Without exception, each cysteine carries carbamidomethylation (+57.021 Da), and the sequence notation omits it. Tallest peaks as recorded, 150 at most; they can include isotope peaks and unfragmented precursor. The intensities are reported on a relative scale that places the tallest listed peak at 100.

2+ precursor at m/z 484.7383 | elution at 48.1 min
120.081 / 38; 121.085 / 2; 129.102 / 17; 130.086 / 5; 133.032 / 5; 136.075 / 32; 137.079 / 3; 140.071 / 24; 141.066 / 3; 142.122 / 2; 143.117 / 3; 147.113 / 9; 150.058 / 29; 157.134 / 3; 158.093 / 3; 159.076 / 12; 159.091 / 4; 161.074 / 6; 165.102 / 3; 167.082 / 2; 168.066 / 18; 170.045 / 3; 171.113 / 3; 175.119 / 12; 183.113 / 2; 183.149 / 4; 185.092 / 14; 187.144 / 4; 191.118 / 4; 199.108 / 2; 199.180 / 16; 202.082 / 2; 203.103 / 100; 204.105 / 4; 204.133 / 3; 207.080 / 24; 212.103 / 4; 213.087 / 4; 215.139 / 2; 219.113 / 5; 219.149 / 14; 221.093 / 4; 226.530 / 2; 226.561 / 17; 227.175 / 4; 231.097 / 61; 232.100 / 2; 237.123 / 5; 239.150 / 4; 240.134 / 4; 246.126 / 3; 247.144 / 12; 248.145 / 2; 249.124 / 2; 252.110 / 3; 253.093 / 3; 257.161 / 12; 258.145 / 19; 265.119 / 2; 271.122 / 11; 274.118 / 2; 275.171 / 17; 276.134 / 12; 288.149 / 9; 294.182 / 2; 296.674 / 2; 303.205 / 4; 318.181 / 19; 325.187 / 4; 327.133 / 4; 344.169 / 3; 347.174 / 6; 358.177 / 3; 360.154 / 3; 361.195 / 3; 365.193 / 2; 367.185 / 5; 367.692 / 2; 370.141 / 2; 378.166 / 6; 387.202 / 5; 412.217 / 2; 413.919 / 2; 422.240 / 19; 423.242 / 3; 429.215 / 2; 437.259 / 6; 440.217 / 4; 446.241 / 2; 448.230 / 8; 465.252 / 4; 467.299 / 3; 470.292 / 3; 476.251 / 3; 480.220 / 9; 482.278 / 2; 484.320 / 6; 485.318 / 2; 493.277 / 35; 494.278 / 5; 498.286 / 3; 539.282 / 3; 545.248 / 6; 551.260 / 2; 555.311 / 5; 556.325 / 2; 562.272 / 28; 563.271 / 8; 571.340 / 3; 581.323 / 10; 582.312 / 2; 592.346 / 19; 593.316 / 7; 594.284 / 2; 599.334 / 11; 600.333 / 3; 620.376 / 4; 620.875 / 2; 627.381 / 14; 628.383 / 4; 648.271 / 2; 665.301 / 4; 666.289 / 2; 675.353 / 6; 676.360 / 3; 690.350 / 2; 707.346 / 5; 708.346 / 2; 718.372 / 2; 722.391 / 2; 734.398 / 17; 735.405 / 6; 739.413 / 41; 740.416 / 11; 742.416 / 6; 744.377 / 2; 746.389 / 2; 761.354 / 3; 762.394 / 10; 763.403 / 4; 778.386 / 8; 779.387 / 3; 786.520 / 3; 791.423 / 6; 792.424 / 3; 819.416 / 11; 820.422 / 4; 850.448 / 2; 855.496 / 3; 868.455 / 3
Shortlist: {"MRPITYGM": "medium"}
Fragment assignments:
mz,ion
136.075,imm Y
137.079,imm Y 13C
150.058,y1
207.080,y2
271.122,b2-NH3
288.149,b2
370.141,y3
470.292,a4
498.286,b4
571.340,a5
581.323,b5-H2O
582.312,b5-NH3
599.334,b5
600.333,b5 13C
734.398,a6
735.405,a6 13C
762.394,b6
763.403,b6 13C
791.423,a7
792.424,a7 13C
819.416,b7
820.422,b7 13C

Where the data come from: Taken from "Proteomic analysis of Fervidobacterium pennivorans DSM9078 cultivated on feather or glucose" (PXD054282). The sample was sourced from Fervidobacterium pennivorans DSM 9078. Enzyme: trypsin. Acquisition instrument: Orbitrap Exploris 480.